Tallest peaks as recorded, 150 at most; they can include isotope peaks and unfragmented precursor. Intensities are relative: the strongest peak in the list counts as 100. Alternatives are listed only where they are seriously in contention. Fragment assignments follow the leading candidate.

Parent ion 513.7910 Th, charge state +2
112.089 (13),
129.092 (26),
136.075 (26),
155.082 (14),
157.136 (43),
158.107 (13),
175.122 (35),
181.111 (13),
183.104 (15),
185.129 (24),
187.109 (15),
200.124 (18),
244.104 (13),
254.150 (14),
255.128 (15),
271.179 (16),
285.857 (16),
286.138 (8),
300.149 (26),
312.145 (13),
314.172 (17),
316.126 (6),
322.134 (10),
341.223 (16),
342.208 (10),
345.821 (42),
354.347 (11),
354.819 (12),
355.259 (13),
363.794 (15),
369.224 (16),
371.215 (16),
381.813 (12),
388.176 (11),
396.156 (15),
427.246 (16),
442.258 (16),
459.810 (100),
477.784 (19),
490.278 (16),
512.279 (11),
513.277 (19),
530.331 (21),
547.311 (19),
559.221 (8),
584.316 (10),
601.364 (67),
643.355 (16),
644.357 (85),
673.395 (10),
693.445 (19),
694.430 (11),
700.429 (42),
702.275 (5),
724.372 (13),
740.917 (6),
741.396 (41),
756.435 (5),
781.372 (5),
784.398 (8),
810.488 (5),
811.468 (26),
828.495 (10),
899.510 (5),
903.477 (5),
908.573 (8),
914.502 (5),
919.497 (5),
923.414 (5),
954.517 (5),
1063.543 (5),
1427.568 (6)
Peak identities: 175.122 y1, 490.278 y4, 547.311 y5, 644.357 y6, 741.396 y7, 371.215 y7²⁺, 185.129 b2, 342.208 y3-NH3, 314.172 y6-NH3²⁺, 724.372 y7-NH3, 157.136 a2
Best match: ALTPPGMIAR
Estimated confidence: confident
Next best: none found
Mods: none | Monoisotopic mass: 1025.5692 Da | Bonds covered: 6 of 9 | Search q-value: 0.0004 | Protein: 2-C-methyl-D-erythritol 4-phosphate cytidylyltransferase (ispD, Q8NMB8) | Organism: Corynebacterium glutamicum | Residues the ladder does not order: A1-L2, M7-A9

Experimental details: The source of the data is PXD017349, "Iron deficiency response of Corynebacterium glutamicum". Sample organism: Corynebacterium glutamicum ATCC 13032. Experimental condition: strain: ATCC 13032; genotype: wild type; material: cells; medium: glucose minimal medium; time: late exponential phase; treatment: regular iron; dose: 36 µM iron. Digested with trypsin. Instrument used: TripleTOF 6600.